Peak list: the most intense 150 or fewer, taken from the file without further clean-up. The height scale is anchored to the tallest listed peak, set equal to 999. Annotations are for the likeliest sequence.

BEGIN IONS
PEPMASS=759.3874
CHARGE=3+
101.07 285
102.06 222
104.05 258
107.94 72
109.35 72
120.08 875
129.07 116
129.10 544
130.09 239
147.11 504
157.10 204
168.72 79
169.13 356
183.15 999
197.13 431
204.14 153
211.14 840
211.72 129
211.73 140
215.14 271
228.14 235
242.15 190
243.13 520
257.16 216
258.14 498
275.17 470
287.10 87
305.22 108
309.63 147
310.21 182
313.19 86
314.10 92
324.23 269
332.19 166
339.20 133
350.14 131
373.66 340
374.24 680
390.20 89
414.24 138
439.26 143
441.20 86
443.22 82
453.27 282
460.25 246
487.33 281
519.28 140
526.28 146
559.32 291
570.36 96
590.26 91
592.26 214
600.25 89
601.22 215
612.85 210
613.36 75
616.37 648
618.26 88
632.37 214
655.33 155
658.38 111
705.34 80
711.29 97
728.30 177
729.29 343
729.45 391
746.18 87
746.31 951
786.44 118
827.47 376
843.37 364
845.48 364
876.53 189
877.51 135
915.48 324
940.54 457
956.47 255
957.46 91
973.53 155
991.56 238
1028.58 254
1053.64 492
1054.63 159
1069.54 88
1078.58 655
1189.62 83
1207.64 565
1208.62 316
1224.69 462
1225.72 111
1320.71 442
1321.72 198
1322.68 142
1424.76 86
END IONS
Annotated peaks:
- y1 +K, 147.11
- y2 +Q, 275.17
- y3 +V, 374.24
- y4 +I, 487.33
- y5 +E, 616.37
- y6 +I, 729.45
- y7 +F, 876.53
- y8 +D, 991.56
- y9 +S, 1078.58
- y10 +E, 1207.64
- y11 +I, 1320.71
- b6, 618.26
- b7 +Q, 746.31
- b8 +P, 843.37
- b10 +LI, 1069.54
- y1-H2O, 129.10
- y1-NH3, 130.09
- y2-H2O, 257.16
- y2-NH3, 258.14
- y8-H2O, 973.53
- y10-H2O, 1189.62
- y15-H2O^2, 877.51
- b6-H2O, 600.25
- b6-NH3, 601.22
- b7-H2O, 728.30
- b7-NH3, 729.29
- a6, 590.26
- NDG internal, 287.10
- PLI internal, 324.23
- LQP internal, 339.20
- SDF internal, 350.14
- FIE internal, 390.20
- PLIE internal, 453.27
- PLIESD internal, 655.33
- Imm-Q, 101.07
- Imm-E, 102.06
- Imm-M, 104.05
- Imm-F, 120.08
Interpretation: MSNDGLQPLIESDFIEIVQK
P(correct): 99%
Modified residues: none
Calculated monoisotopic mass: 2275.1406 Da
Error: -0.1 ppm
Cleavages seen: 14 of 19
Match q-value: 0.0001
Protein: D-3-phosphoglycerate dehydrogenase (serA, P35136)
Taxon: Bacillus subtilis
Order not fixed by the main ion series: M1-L6

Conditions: The material is from Bacillus subtilis subsp. subtilis str. 168. Sample details: strain: 168. Protein digestion was performed with trypsin. Instrument = Q Exactive.